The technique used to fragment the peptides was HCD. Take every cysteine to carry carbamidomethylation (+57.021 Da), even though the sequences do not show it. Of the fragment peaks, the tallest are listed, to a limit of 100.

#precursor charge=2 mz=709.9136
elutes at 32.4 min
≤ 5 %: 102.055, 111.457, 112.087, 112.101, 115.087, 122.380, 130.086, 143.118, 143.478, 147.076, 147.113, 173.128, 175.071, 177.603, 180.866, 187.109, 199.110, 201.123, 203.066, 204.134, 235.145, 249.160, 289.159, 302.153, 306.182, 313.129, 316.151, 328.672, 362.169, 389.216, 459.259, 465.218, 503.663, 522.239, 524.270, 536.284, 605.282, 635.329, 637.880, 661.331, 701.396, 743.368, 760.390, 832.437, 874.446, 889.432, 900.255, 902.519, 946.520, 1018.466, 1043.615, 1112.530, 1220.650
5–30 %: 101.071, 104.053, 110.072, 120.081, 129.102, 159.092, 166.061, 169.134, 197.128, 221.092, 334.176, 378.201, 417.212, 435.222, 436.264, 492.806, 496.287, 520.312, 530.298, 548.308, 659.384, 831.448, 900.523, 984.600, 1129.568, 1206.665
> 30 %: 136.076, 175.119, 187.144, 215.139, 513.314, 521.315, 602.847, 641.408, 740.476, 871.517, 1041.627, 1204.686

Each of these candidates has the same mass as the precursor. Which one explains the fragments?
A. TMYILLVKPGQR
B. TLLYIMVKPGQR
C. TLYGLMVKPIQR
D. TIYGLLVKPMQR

Candidate C. Counting the matched b and y ions gives 2 for A, 5 for B, 17 for C and 14 for D.

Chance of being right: 99%
Explained peaks:
- a2, 187.144
- y10^2, 602.847
- y7, 871.517
- y4, 513.314
- y9, 1041.627
- y5, 641.408
- y6, 740.476
- b2, 215.139
- y10, 1204.686
- Imm-Y, 136.076
- y9^2, 521.315
- y1, 175.119
- internal LYG, 334.176
- b4, 435.222
- y8, 984.600
- a5, 520.312
- y7^2, 436.264
- b5, 548.308
- b5-H2O, 530.298
- y11^2, 659.384
- Imm-Q, 101.071
- b3, 378.201
- y4-NH3, 496.287
- b4-H2O, 417.212
- internal YG, 221.092
- b2-H2O, 197.128
- y8^2, 492.806
- Imm-M, 104.053
- b6-H2O, 661.331
- precursor-NH3^2, 701.396
- internal GLM, 302.153
- internal YGLM, 465.218
- Imm-R-NH3, 112.087